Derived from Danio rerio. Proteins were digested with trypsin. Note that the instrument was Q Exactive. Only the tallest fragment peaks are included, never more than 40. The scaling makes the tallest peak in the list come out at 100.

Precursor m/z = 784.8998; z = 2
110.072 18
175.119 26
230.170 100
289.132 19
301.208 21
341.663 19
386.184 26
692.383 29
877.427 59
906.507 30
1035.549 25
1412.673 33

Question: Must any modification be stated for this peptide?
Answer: Yes, modified as follows: a TMT 6/10/11-plex tag on the N-terminus.

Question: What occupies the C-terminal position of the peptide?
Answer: The residue is arginine (R).

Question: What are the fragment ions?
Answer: {"175.119": "y1 +R", "877.427": "y7", "301.208": "b1 +[TMT6plex]-A", "692.383": "b4 +LYD", "906.507": "b6 +TL", "1035.549": "b7 +E", "289.132": "y2-NH3", "386.184": "y3-NH3", "230.170": "cleaved tag"}

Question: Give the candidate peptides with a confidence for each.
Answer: {"[TMT6plex]-ALYDTLEMPMR": "99%"}